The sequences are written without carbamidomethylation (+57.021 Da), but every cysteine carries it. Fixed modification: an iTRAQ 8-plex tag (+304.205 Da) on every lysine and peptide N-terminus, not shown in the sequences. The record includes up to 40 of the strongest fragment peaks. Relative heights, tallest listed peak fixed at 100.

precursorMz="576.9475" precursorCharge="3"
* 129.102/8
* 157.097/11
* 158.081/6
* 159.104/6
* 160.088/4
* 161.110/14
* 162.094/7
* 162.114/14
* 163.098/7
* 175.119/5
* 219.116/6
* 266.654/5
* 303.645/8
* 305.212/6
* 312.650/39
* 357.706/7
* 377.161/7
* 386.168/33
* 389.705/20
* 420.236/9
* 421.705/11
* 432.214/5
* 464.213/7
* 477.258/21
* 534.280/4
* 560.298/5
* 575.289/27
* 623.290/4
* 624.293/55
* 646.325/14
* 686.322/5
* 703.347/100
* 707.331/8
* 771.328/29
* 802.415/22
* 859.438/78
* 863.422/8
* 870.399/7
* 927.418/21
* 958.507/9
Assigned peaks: 175.12 y1 +R, 575.29 y5, 646.33 y6 +A, 703.35 y7 +G, 802.42 y8 +V, 859.44 y9 +G, 958.51 y10 +V, 420.24 b1 +D, 477.26 b2 +G, 624.29 b3 +M(ox), 771.33 b4 +M(ox), 870.40 b5 +V, 927.42 b6 +G, 686.32 y7-NH3, 421.71 y9-NH3++, 560.30 b3-CH4SO, 707.33 b4-CH4SO, 863.42 b6-CH4SO, 129.10 int(VG-CO), 157.10 int(VG), 305.21 whole tag
Peptide call: DGM(ox)M(ox)VGVGAGQQSR (confidence 99%)
Chemical formula: C61[13C]7H117N22[15N]O25S2
Theoretical neutral mass: 1727.8238 Da
Precursor mass error: -1.8 ppm
Backbone bonds with an ion: 10 of 13
Organism: Phaeodactylum tricornutum
Observed mass: 1727.821 Da

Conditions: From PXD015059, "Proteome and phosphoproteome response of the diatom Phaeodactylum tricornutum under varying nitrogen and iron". Sample organism: Phaeodactylum tricornutum. Recorded for this sample: material: cells. The digest was prepared with trypsin. Instrument = LTQ Orbitrap Velos.